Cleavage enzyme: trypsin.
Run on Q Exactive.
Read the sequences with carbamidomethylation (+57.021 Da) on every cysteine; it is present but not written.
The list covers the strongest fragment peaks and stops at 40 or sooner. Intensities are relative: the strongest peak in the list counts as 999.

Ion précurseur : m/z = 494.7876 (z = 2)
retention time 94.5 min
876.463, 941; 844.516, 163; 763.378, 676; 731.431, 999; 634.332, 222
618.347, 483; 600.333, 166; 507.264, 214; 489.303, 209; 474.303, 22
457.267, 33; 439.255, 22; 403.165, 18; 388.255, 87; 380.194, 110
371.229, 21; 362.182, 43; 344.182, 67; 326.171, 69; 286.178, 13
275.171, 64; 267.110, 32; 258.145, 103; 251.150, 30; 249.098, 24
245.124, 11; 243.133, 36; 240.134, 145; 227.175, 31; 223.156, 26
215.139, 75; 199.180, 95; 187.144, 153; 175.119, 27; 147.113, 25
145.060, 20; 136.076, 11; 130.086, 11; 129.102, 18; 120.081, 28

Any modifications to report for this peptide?
Yes. The peptide carries the following: carbamylation on the N-terminus.

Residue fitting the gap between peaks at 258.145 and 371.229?
The gap comes to 113.084. The residue that fits is leucine or isoleucine (L/I), residue mass 113.084.

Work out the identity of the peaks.
147.113 y1 +K, 275.171 y2 +Q, 388.255 y3 +L, 489.303 y4 +T, 618.347 y5 +E, 731.431 y6 +L, 844.516 y7 +L, 145.060 b1 +(+43.01)-T, 258.145 b2 +L, 371.229 b3 +L, 129.102 y1-18, 130.086 y1-17, 600.333 y5-18, 240.134 b2-18, 187.144 internal-TL-28, 199.180 internal-LL-28, 215.139 internal-TL, 227.175 internal-LL, 243.133 internal-LE, 326.171 internal-LET-18, 344.182 internal-LET, 457.267 internal-LLET

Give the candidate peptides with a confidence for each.
  (+43.01)-TLLETLQK (0.90)

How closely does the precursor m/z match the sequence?
Theoretical m/z = 494.7873, thus error = +0.6 ppm.

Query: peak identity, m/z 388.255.
The identity of the m/z 388.255 peak is y3: the last 3 residues (LQK), charge 1+.

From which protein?
Prenylcysteine oxidase 1 (PCYOX1, Q9UHG3), residues 198 to 205.